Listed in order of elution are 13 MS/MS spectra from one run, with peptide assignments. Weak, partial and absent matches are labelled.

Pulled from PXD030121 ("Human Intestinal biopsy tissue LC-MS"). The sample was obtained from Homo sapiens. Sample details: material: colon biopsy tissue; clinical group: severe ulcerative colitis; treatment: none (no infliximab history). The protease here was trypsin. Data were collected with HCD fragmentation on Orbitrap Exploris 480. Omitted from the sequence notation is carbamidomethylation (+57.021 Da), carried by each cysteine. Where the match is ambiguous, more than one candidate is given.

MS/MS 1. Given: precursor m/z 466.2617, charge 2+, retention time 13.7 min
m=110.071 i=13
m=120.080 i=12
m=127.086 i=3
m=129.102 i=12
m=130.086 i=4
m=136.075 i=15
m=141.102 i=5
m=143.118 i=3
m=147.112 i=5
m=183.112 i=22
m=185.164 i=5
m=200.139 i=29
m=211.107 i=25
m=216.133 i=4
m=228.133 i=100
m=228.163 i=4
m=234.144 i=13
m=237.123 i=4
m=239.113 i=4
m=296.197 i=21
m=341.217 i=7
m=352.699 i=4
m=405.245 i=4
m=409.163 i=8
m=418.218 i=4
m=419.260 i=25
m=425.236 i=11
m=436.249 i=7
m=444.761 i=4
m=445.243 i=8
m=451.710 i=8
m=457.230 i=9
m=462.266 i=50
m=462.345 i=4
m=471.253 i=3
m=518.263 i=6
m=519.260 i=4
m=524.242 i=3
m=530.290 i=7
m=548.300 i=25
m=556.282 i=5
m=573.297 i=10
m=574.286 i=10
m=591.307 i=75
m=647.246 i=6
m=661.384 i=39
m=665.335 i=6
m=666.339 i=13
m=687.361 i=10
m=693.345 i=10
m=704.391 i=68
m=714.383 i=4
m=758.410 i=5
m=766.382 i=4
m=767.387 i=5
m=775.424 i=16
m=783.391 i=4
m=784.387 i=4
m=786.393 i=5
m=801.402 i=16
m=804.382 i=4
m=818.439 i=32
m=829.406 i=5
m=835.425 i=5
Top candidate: LNIEGK(carb)SK
Match confidence: 0.90
Protein: Neuroblast differentiation-associated protein AHNAK (AHNAK, Q09666)
Protein positions: 3341-3348
Fragment ions:
* 129.102 = y1-H2O+
* 130.086 = y1-NH3+
* 147.112 = y1+
* 200.139 = a2+
* 211.107 = b2-NH3+
* 216.133 = y2-H2O+
* 228.133 = b2+
* 234.144 = y2+
* 341.217 = b3+
* 352.699 = y6++
* 405.245 = y3+
* 445.243 = y4-NH3+
* 462.266 = y4+
* 471.253 = int(IEGK(carb))
* 573.297 = y5-H2O+
* 574.286 = y5-NH3+
* 591.307 = y5+
* 687.361 = y6-NH3+
* 704.391 = y6+
* 801.402 = y7-NH3+
* 818.439 = y7+

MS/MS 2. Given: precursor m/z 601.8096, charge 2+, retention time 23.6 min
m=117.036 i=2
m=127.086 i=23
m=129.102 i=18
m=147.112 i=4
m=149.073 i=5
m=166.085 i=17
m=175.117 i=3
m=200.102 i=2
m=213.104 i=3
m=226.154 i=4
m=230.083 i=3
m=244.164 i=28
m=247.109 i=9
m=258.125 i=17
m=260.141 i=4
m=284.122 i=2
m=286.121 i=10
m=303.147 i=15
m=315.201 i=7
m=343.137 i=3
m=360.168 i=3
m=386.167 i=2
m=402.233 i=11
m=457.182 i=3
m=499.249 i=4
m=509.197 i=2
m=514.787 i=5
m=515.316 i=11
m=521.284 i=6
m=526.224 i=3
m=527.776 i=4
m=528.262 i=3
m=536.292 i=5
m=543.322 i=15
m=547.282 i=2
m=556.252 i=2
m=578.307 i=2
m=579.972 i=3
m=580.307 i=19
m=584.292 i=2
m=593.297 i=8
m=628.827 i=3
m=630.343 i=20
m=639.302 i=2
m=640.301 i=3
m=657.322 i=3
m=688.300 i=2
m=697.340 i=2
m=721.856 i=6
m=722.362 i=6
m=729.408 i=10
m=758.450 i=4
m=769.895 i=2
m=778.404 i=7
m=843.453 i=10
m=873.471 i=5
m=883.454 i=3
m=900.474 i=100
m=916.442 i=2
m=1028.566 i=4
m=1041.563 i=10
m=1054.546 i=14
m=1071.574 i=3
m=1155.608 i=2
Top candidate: MK(carb)GNVDISAPK
Match confidence: 0.90
Protein: Neuroblast differentiation-associated protein AHNAK (AHNAK, Q09666)
Protein positions: 1081-1091
Fragment ions:
* 129.102 = y1-H2O+
* 147.112 = y1+
* 226.154 = y2-H2O+
* 244.164 = y2+
* 286.121 = b2-NH3+
* 303.147 = b2+
* 315.201 = y3+
* 360.168 = b3+
* 386.167 = int(GNVD)
* 402.233 = y4+
* 457.182 = b4-NH3+
* 515.316 = y5+
* 527.776 = y10-NH3++
* 536.292 = y10++
* 556.252 = b5-NH3+
* 593.297 = prec-NH3++
* 630.343 = y6+
* 688.300 = b6+
* 729.408 = y7+
* 843.453 = y8+
* 883.454 = y9-NH3+
* 900.474 = y9+
* 1054.546 = y10-NH3+
* 1071.574 = y10+

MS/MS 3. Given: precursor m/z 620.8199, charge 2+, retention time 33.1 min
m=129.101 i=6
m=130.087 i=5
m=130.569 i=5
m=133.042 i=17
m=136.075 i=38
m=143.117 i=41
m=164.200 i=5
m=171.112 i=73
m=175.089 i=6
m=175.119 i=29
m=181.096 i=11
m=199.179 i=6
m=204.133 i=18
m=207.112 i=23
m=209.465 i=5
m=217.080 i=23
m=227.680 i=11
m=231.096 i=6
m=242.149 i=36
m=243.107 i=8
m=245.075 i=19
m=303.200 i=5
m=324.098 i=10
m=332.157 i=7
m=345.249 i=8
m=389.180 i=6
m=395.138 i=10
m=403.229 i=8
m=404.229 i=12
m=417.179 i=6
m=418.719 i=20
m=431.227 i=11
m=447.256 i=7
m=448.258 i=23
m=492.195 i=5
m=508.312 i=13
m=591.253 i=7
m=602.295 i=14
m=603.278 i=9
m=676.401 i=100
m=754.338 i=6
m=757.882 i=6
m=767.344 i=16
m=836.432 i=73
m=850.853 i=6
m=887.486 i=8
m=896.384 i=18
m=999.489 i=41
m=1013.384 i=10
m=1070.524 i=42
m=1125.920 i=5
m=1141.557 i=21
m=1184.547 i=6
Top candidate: VAAYCPAYVVK
Match confidence: 0.99
Protein: IgGFc-binding protein (FCGBP, Q9Y6R7)
Protein positions: 339-349
Fragment ions:
* 129.101 = y1-H2O+
* 130.087 = y1-NH3+
* 133.042 = Imm-C(cam)
* 136.075 = Imm-Y
* 143.117 = a2+
* 171.112 = b2+
* 242.149 = b3+
* 324.098 = int(YC)
* 332.157 = int(PAY)
* 345.249 = y3+
* 395.138 = int(AYC)
* 418.719 = y7++
* 431.227 = int(PAYV)
* 508.312 = y4+
* 676.401 = y6+
* 836.432 = y7+
* 896.384 = b8+
* 999.489 = y8+
* 1070.524 = y9+
* 1141.557 = y10+

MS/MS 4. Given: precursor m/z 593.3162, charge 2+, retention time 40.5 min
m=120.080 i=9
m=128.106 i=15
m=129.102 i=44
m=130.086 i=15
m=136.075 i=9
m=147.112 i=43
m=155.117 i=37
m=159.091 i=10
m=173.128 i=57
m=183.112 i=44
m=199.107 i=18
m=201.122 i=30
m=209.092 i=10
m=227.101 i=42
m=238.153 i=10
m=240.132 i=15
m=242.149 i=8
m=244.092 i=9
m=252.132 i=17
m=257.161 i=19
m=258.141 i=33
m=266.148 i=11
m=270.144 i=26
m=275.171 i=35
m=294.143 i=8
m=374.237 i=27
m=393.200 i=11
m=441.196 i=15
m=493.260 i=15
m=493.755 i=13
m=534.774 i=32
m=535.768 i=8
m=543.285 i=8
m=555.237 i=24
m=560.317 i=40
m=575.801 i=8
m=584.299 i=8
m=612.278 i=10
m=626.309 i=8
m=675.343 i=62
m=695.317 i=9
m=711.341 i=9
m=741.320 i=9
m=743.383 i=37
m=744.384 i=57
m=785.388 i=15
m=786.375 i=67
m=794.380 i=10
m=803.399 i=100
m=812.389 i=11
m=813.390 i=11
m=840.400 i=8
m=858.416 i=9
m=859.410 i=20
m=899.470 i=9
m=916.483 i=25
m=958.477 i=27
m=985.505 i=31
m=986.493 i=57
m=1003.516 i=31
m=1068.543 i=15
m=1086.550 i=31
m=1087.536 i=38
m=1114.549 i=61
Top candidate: VTS(-h2o)IQDWVQK
Match confidence: 0.60
Runners-up: VT(-h2o)SIQDWVQK 0.30
Protein: Haptoglobin (HP, P00738)
Protein positions: 392-401
Fragment ions, taking the likeliest candidate:
* 129.102 = y1-H2O+
* 130.086 = y1-NH3+
* 147.112 = y1+
* 159.091 = Imm-W
* 173.128 = a2+
* 183.112 = b2-H2O+
* 201.122 = b2+
* 242.149 = a3+
* 244.092 = int(QD)
* 252.132 = b3-H2O+
* 257.161 = y2-H2O+
* 258.141 = y2-NH3+
* 270.144 = b3+
* 275.171 = y2+
* 374.237 = y3+
* 393.200 = y6-H2O++
* 493.260 = y8++
* 534.774 = y9-H2O++
* 543.285 = y4-NH3+
* 560.317 = y4+
* 626.309 = b6+
* 675.343 = y5+
* 785.388 = y6-H2O+
* 786.375 = y6-NH3+
* 794.380 = b7-H2O+
* 803.399 = y6+
* 812.389 = b7+
* 813.390 = b7+ 13C
* 916.483 = y7+
* 985.505 = y8+
* 1068.543 = y9-H2O+
* 1086.550 = y9+

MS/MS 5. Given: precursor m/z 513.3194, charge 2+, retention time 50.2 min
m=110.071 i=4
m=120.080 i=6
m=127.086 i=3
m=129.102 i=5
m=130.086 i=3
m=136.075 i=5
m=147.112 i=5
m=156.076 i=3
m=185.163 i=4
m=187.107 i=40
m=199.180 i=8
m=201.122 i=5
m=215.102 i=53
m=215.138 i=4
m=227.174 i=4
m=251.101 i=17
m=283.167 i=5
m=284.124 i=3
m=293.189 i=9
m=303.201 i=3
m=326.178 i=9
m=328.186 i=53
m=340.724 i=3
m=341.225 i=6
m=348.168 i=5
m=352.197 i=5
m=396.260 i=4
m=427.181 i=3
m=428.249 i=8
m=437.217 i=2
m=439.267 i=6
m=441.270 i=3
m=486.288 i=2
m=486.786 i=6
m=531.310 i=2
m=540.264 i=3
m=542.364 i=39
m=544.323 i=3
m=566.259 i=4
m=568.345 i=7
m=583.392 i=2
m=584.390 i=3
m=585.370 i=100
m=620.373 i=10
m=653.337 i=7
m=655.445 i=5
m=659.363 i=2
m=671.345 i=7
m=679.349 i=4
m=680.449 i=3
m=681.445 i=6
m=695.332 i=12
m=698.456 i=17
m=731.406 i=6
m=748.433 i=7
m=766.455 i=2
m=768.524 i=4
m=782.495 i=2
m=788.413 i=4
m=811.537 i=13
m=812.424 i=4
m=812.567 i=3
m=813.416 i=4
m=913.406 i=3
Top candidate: DVLIPGK(carb)LK
Match confidence: 0.90
Protein: Endoplasmic reticulum resident protein 44 (ERP44, Q9BS26)
Protein positions: 337-345
Fragment ions:
* 129.102 = y1-H2O+
* 130.086 = y1-NH3+
* 147.112 = y1+
* 187.107 = a2+
* 199.180 = int(LI-CO)
* 215.102 = b2+
* 227.174 = int(LI)
* 293.189 = y5++
* 328.186 = b3+
* 439.267 = int(IPGK(carb))
* 441.270 = b4+
* 568.345 = y5-NH3+
* 585.370 = y5+
* 698.456 = y6+
* 748.433 = b7-H2O+
* 811.537 = y7+

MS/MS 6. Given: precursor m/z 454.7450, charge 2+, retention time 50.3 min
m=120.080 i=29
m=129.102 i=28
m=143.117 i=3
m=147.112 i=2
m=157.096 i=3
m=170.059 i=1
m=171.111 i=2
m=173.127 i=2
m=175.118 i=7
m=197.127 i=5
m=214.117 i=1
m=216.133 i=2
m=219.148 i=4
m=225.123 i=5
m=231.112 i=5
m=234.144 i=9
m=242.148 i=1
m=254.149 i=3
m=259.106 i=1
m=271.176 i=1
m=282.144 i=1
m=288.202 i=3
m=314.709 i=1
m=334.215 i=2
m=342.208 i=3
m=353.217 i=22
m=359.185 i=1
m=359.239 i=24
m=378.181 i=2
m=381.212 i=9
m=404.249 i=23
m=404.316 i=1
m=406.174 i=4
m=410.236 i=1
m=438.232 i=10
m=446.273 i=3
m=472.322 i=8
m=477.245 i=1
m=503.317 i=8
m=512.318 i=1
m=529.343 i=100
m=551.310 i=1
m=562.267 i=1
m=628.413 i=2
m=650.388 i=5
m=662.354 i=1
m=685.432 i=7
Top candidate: (pyro)-EFFVGLSK
Match confidence: 0.75
Fragment ions:
* 120.080 = Imm-F
* 129.102 = y1-H2O+
* 147.112 = y1+
* 216.133 = y2-H2O+
* 231.112 = a2+
* 234.144 = y2+
* 259.106 = b2+
* 378.181 = a3+
* 404.249 = y4+
* 406.174 = b3+
* 503.317 = y5+
* 562.267 = b5+
* 650.388 = y6+

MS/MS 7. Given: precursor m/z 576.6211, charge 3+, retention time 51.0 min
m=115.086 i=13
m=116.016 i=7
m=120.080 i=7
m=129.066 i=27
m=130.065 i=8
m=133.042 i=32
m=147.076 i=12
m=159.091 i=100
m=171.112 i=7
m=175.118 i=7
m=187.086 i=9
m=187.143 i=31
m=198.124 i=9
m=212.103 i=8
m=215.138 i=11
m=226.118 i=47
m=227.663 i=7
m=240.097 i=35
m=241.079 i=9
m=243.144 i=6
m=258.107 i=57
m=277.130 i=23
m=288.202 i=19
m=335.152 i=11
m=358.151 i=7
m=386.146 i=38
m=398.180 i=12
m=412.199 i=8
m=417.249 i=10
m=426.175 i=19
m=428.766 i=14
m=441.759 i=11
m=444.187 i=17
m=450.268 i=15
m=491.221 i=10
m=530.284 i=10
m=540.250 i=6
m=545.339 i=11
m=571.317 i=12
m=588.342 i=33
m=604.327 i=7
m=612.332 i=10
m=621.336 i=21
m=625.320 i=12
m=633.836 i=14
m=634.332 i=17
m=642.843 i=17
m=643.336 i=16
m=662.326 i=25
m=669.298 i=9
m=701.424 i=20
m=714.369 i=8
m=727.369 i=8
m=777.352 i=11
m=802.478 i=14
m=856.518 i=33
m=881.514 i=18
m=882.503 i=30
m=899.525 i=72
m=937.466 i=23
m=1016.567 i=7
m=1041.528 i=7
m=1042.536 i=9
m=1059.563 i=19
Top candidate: EQWPQCPTIK(carb)EIR
Match confidence: 0.90
Protein: Cathepsin B (CTSB, P07858)
Protein positions: 88-100
Fragment ions:
* 133.042 = Imm-C(cam)
* 159.091 = Imm-W
* 175.118 = y1+
* 187.143 = int(TI-CO)
* 198.124 = int(PQ-CO)
* 215.138 = int(TI)
* 226.118 = int(PQ)
* 240.097 = b2-H2O+
* 241.079 = b2-NH3+
* 258.107 = b2+
* 288.202 = y2+
* 386.146 = int(PQC)
* 412.199 = int(QWP)
* 417.249 = y3+
* 426.175 = b3-H2O+
* 441.759 = y7-NH3++
* 444.187 = b3+
* 450.268 = y7++
* 530.284 = y8++
* 571.317 = y4-NH3+
* 588.342 = y4+
* 612.332 = int(PTIK(carb)E)
* 633.836 = y10-H2O++
* 634.332 = y10-NH3++
* 642.843 = y10++
* 669.298 = b5+
* 701.424 = y5+
* 727.369 = y11-NH3++
* 802.478 = y6+
* 881.514 = y7-H2O+
* 882.503 = y7-NH3+
* 899.525 = y7+
* 1042.536 = y8-NH3+
* 1059.563 = y8+

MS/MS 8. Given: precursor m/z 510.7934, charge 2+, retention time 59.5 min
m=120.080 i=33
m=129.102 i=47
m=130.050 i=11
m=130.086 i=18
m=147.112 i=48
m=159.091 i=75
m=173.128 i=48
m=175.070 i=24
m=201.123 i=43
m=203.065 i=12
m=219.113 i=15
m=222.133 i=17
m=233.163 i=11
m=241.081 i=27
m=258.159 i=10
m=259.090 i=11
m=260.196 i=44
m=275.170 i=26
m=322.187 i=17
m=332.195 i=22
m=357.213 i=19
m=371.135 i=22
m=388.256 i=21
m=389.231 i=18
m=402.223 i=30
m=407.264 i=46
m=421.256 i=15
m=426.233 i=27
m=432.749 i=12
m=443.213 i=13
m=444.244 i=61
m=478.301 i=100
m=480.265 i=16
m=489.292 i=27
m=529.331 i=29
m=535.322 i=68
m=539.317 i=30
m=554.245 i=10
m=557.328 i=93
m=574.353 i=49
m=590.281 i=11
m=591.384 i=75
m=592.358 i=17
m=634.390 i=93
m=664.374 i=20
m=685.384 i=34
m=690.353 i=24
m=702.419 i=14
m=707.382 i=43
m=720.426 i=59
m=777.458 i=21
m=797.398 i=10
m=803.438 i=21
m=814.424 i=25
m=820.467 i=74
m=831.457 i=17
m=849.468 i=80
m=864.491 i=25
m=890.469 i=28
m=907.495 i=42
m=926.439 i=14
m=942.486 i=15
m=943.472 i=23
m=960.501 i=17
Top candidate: LSLDK(carb)VFR
Match confidence: 0.90
Protein: Stomatin-like protein 2, mitochondrial (STOML2, Q9UJZ1)
Protein positions: 141-148
Fragment ions:
* 120.080 = Imm-F
* 173.128 = a2+
* 201.123 = b2+
* 322.187 = y2+
* 402.223 = y6-NH3++
* 421.256 = y3+
* 592.358 = y4+
* 690.353 = y5-NH3+
* 707.382 = y5+
* 803.438 = y6-NH3+
* 820.467 = y6+
* 890.469 = y7-NH3+
* 907.495 = y7+

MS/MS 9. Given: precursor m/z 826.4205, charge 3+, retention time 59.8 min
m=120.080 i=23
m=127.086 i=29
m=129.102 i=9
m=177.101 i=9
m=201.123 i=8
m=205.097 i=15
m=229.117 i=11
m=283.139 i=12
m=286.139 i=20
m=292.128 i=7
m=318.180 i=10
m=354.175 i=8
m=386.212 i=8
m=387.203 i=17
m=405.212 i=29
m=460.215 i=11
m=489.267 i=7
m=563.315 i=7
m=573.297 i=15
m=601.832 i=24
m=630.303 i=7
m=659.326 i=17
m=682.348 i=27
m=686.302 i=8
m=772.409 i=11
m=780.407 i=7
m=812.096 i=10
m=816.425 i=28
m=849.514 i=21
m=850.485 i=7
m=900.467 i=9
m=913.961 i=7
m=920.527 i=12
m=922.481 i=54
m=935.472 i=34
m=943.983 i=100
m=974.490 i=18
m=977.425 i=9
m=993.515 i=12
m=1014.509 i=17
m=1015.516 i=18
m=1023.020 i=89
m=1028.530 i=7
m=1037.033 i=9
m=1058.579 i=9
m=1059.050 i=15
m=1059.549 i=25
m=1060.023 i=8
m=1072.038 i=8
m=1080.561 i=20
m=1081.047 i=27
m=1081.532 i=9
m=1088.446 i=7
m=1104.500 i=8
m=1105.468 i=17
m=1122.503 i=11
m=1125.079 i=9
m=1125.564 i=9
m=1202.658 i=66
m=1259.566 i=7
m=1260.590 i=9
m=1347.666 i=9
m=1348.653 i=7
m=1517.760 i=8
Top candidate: FGISSVPTK(carb)GLSSDNKPMVNLDK
Match confidence: 0.35
Fragment ions:
* 120.080 = Imm-F
* 129.102 = y1-H2O+
* 177.101 = a2+
* 205.097 = b2+
* 318.180 = b3+
* 387.203 = b4-H2O+
* 405.212 = b4+
* 489.267 = y4+
* 573.297 = b6-H2O+
* 816.425 = y7+
* 935.472 = y17-NH3++
* 943.983 = y17++
* 993.515 = y18++
* 1028.530 = y19-NH3++
* 1037.033 = y19++
* 1072.038 = y20-NH3++
* 1080.561 = y20++
* 1347.666 = y12+
* 1517.760 = y14+

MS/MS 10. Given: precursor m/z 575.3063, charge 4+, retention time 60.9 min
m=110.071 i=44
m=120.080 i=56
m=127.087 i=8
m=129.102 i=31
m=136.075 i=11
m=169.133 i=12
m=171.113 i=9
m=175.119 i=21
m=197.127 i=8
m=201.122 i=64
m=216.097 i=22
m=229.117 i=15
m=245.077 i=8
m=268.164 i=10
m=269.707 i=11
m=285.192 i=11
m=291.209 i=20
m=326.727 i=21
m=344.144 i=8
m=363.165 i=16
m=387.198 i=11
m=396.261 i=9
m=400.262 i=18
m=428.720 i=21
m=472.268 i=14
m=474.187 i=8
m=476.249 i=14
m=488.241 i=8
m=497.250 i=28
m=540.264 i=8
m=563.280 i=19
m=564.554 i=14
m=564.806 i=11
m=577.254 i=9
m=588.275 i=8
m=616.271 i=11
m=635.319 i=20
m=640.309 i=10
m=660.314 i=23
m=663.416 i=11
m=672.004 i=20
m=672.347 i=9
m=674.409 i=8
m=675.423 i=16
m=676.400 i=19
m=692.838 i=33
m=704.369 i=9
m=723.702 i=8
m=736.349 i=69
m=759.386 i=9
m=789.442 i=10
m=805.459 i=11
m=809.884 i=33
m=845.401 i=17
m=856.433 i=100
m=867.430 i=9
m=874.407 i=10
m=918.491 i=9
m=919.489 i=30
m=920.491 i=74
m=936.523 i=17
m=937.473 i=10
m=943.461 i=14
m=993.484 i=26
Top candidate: LK(carb)KPVAFSDYIHPVCLPDR
Match confidence: 0.80
Fragment ions:
* 110.071 = Imm-H
* 120.080 = Imm-F
* 136.075 = Imm-Y
* 169.133 = int(PV-CO)
* 171.113 = int(VA)
* 175.119 = y1+
* 197.127 = int(PV)
* 268.164 = b2-NH3+
* 285.192 = b2+
* 387.198 = y3+
* 396.261 = b3-NH3+
* 428.720 = y7++
* 488.241 = y8-H2O++
* 497.250 = y8++
* 540.264 = y13+++
* 635.319 = y10++
* 660.314 = y5+
* 663.416 = b6-NH3+
* 672.004 = y17+++
* 692.838 = y11++
* 736.349 = y12++
* 759.386 = y6+
* 809.884 = y13++
* 845.401 = y14++
* 856.433 = y7+
* 943.461 = y16++
* 993.484 = y8+

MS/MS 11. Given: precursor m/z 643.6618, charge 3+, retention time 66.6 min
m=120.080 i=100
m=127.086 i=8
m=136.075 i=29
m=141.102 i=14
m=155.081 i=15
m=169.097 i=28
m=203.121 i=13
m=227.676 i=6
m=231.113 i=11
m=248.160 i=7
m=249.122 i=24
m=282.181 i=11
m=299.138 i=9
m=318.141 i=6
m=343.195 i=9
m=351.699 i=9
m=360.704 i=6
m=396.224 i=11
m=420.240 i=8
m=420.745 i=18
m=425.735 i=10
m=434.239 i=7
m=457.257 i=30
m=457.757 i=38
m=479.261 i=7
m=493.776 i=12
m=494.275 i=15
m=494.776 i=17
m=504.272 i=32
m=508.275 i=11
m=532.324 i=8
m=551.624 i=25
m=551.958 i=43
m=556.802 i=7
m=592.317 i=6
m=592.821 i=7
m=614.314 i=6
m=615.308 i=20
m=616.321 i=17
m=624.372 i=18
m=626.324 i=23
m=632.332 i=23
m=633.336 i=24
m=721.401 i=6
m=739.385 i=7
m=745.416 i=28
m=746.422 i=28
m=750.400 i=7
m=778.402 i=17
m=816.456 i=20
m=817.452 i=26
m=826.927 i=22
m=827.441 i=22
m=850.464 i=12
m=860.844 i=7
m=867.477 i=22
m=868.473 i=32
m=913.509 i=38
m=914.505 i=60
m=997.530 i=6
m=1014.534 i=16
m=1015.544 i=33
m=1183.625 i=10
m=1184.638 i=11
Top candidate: EFPGFLENQKDPLAVD(-h2o)K
Match confidence: 0.30
Fragment ions:
* 120.080 = Imm-F
* 249.122 = a2+
* 282.181 = int(PLA)
* 343.195 = y3+
* 396.224 = y4-H2O+
* 425.735 = y8-NH3++
* 434.239 = y8++
* 551.624 = y15+++
* 551.958 = y15+++ 13C
* 624.372 = y6+
* 721.401 = y7-H2O+
* 739.385 = y7+
* 778.402 = y14++
* 826.927 = y15++
* 850.464 = y8-NH3+
* 867.477 = y8+

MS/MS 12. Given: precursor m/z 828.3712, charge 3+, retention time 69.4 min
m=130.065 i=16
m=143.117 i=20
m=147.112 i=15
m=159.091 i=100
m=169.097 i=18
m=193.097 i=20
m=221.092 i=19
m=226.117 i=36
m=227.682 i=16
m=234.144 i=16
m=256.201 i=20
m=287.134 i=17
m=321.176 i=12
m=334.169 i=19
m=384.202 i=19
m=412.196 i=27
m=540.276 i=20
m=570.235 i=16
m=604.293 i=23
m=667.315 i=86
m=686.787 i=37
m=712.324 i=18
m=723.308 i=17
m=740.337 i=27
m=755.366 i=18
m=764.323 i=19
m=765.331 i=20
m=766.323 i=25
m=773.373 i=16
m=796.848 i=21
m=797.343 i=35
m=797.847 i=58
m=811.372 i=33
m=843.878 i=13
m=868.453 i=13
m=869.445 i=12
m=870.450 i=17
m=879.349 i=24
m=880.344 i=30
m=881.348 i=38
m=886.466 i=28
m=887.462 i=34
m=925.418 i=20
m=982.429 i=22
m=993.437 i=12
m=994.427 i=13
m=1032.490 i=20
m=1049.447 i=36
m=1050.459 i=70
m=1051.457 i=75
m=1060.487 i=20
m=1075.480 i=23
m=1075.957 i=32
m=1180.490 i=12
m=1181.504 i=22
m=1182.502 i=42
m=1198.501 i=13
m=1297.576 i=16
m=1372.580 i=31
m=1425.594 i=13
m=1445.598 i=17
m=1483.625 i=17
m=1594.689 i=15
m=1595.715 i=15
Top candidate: GYIWNYGAIPQTWEDPGHNDK with a sodium ion in place of a proton (+21.982 Da); the site is not settled
Match confidence: 0.40
Fragment ions:
* 147.112 = y1+
* 159.091 = Imm-W
* 193.097 = a2+
* 221.092 = b2+
* 667.315 = y6+
* 723.308 = y12++
* 843.878 = y15++
* 925.418 = b8+
* 982.429 = y17++
* 1445.598 = y12+

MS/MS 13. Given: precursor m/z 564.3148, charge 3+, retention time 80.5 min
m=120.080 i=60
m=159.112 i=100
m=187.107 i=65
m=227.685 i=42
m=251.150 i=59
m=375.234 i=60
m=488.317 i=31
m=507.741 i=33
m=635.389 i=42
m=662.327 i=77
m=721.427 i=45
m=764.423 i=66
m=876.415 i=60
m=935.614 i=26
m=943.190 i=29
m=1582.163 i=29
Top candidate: SVLTGGLDALEFIGK(carb)K
Match confidence: 0.35
Fragment ions:
* 120.080 = Imm-F
* 159.112 = a2+
* 187.107 = b2+
* 375.234 = y3+
* 488.317 = y4+
* 635.389 = y5+
* 764.423 = y6+